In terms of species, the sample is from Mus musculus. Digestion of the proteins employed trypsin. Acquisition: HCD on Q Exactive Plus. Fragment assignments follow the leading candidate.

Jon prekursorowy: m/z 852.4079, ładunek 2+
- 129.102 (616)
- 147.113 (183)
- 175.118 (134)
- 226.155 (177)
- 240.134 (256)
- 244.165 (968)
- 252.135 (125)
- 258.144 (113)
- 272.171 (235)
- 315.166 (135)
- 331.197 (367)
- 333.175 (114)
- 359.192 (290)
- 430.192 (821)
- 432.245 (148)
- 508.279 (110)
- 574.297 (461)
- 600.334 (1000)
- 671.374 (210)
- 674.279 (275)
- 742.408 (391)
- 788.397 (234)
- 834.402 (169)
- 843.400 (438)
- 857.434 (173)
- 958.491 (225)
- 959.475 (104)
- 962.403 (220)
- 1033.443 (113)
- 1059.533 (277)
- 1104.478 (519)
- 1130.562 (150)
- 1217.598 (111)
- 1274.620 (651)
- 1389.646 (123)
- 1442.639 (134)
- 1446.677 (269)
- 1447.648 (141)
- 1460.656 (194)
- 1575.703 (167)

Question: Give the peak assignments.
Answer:
* 147.113 = y1
* 244.165 = y2
* 331.197 = y3
* 432.245 = y4
* 600.334 = y6
* 671.374 = y7
* 742.408 = y8
* 857.434 = y9
* 958.491 = y10
* 1059.533 = y11
* 1130.562 = y12
* 1217.598 = y13
* 1274.620 = y14
* 1389.646 = y15
* 1446.677 = y16
* 1575.703 = y17
* 258.144 = b2
* 315.166 = b3
* 430.192 = b4
* 962.403 = b10
* 1033.443 = b11
* 1104.478 = b12
* 1460.656 = b16
* 129.102 = y1-H2O
* 226.155 = y2-H2O
* 240.134 = b2-H2O
* 1442.639 = b16-H2O
* 843.400 = precursor-H2O++

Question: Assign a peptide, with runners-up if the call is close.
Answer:
1. KEGDGSATTDAAPATSPK	99%

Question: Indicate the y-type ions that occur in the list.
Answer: y1, y2, y3, y4, y6, y7, y8, y9, y10, y11, y12, y13, y14, y15, y16 and y17.

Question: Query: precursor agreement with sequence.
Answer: Theory gives m/z 852.4078; the error is then +0.2 ppm.

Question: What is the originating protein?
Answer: Neuromodulin (Gap43, P06837), residues 81 to 98.